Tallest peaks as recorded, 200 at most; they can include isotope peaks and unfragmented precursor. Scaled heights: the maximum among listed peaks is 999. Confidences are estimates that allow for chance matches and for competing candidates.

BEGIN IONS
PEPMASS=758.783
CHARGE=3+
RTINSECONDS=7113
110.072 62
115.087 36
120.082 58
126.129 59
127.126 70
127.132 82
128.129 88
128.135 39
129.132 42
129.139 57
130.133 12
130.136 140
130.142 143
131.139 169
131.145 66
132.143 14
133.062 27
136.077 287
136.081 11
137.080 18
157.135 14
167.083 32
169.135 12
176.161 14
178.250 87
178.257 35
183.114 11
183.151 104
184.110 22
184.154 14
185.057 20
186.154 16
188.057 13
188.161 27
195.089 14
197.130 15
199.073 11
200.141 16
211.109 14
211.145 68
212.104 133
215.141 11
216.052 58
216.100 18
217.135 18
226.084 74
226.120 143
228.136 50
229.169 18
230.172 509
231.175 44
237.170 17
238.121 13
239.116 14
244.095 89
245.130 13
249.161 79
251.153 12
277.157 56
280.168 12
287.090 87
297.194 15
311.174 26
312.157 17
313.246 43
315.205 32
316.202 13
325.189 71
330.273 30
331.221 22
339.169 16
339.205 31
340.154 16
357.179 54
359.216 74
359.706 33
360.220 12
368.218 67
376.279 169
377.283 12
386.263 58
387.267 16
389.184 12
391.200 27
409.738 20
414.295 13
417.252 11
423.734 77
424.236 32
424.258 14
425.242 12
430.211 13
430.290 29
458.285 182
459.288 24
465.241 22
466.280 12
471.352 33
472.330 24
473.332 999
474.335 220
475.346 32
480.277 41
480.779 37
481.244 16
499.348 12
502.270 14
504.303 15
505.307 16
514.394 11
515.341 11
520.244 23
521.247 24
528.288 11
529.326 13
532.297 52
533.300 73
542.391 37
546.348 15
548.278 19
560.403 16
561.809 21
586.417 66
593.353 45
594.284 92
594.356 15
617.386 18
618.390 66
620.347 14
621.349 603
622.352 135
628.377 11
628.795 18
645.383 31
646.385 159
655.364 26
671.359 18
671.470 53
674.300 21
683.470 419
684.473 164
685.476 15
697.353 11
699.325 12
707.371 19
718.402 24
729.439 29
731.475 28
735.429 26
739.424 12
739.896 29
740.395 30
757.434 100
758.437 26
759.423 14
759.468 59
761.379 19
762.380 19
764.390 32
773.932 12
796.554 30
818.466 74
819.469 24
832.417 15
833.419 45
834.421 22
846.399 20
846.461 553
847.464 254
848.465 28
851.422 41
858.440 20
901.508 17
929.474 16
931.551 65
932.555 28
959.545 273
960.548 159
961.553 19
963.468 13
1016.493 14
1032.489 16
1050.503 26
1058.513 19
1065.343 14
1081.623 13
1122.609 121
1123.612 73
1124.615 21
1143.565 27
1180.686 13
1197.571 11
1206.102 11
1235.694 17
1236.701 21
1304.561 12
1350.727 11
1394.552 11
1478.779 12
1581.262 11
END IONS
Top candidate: (tmt)-EVYPQIYLNEIPLPK(tmt) (0.99)
Modified residues: a TMT 6/10/11-plex tag on the N-terminus and a TMT 6/10/11-plex tag on K15
Source protein: Beta-lactamase domain protein (Dhaf_1031, B8FZL7)
Protein positions: 4-18
Residues whose order the peaks leave open: N9-E10
Annotated peaks:
473.332  y2
621.349  b3
846.461  b5
230.172  whole tag
683.470  y4
136.077  immonium Y
959.545  b6
847.464  b5 isotope
474.335  y2 isotope
458.285  b2
376.279  y1
131.139  reporter
684.473  y4 isotope
960.548  b6 isotope
130.142  reporter
226.120  internal PQ
130.136  reporter
622.352  b3 isotope
1122.609  b7
183.151  internal IP-28
244.095  internal NE
128.129  reporter
127.132  reporter
249.161  internal IY-28
359.216  b1
818.466  a5
226.084  internal NE-18
1123.612  b7 isotope
127.126  reporter
211.145  internal IP
131.145  reporter
586.417  y3
931.551  a6
126.129  reporter
129.139  reporter
277.157  internal IY
357.179  internal LNE
228.136  internal LN
593.353  a3
231.175  whole tag isotope
129.132  reporter
128.135  reporter
339.205  internal PQI
796.554  y5
430.290  a2
932.555  a6 isotope
848.465  b5 2nd isotope
391.200  internal YLN
819.469  a5 isotope
718.402  b4
459.288  b2 isotope
520.244  internal YLNE
331.221  a1
1124.615  b7 2nd isotope
1236.701  b8 isotope
961.553  b6 2nd isotope
216.100  internal NE-28
137.080  immonium Y isotope
1235.694  b8
237.170  y2^2+
200.141  internal LN-28
339.169  internal LNE-18
685.476  y4 2nd isotope
594.356  a3 isotope
132.143  reporter isotope
502.270  internal YPQI
184.154  internal IP-28 isotope
360.220  b1 isotope
1478.779  b10
377.283  y1 isotope
130.133  reporter
389.184  internal YPQ

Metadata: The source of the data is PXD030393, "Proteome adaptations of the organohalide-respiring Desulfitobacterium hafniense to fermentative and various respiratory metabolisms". Sample origin: Desulfitobacterium hafniense DCB-2. The sample: strain: DCB-2; material: cells; extract: OFF-Gel peptide fraction; fraction: 02. Enzyme used for proteolysis: trypsin. Spectra from Orbitrap Fusion Lumos, fragmentation method HCD.